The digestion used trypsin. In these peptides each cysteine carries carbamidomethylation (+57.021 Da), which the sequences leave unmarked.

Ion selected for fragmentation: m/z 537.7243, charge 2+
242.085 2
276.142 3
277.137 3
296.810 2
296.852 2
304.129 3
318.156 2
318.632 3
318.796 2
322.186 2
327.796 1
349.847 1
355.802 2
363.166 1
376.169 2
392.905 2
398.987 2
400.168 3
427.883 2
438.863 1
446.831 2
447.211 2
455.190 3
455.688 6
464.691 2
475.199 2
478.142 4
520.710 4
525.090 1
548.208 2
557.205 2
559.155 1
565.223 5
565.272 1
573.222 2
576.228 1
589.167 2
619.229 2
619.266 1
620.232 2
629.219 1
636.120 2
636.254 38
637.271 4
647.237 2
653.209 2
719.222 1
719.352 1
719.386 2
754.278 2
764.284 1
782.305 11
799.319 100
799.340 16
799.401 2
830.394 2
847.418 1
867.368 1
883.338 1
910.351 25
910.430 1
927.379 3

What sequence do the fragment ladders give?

Precursor: m/z 537.7243; charge: 2+; neutral mass: 1073.434 Da.

For the y series, read from the C-terminus and start from water plus a proton (19.018):
y2 322.186: +303.168 = perhaps F + R (order unknown)
y3 565.223: +243.037 = Y(+79.97)
y4 636.254: +71.031 = A
y5 799.319: +163.065 = Y
y6 927.379: +128.060 = Q
Beyond the last y ion, up to the whole peptide (MH+): 147.06 = F

Partial sequence: FQYAY[Phospho][gap 303.168].

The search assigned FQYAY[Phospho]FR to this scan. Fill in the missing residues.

FR accounts for the 303.168 gap (calc. 303.170).
Peptide mass: 1073.437 Da (calculated).

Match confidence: confident
Assigned peaks: 318.632 [y4(2+)], 322.186 [y2], 363.166 [internal-QYA], 400.168 [y5(2+)], 478.142 [internal-YAY[Phospho]], 565.223 [y3], 619.229 [y4-17], 636.254 [y4], 782.305 [y5-17], 799.319 [y5], 910.351 [y6-17], 927.379 [y6]